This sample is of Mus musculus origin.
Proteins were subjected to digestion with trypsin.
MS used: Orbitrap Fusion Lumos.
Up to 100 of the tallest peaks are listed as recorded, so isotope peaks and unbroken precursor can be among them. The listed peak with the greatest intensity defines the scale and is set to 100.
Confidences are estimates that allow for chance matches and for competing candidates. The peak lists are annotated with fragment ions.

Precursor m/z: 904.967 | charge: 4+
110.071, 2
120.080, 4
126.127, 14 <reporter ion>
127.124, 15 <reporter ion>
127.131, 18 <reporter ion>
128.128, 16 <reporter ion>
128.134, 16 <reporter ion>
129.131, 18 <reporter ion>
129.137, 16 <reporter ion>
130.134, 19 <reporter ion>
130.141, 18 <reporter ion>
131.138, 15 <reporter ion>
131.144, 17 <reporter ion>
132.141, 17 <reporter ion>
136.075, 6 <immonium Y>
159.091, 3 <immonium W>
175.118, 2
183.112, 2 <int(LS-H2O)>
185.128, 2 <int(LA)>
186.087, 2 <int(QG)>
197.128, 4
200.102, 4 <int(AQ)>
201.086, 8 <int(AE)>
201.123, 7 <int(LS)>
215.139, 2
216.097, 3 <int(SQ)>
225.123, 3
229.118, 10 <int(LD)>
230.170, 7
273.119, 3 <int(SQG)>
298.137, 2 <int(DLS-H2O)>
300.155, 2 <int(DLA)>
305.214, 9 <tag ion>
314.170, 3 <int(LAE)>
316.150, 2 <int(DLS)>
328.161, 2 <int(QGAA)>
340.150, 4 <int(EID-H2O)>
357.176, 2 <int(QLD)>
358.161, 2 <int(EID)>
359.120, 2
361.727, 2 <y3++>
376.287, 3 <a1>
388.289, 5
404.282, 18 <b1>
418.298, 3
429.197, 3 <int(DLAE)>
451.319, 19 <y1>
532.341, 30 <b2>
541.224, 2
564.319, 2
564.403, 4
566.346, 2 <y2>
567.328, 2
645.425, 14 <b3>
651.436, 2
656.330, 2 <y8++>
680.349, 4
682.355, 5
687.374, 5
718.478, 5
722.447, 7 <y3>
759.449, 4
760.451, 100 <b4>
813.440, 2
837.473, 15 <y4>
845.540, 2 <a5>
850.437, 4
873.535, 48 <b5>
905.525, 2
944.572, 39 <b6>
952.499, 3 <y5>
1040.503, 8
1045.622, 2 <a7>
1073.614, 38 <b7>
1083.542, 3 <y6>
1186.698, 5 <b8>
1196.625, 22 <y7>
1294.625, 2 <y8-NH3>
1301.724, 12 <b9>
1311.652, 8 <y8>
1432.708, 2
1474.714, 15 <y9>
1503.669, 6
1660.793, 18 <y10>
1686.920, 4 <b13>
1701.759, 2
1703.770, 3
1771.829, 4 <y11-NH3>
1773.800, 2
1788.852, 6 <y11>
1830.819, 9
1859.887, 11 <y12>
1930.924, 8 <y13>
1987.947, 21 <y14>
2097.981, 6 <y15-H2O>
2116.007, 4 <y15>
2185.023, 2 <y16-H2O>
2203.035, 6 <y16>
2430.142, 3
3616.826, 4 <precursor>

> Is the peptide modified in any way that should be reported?
Reportable modification: yes; a TMTpro tag on the N-terminus and a TMTpro tag on K26.

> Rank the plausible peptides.
[TMTpro]-VQLDLAEIDLSQGAAQWYDLMDDRDK[TMTpro]
Conf.: 99%

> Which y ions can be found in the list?
y1, y2, y3, y4, y5, y6, y7, y8, y9, y10, y11, y12, y13, y14, y15 and y16.

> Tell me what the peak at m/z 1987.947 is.
The ion y14 accounts for m/z 1987.947: the last 14 residues (GAAQWYDLMDDRDK), charge 1+.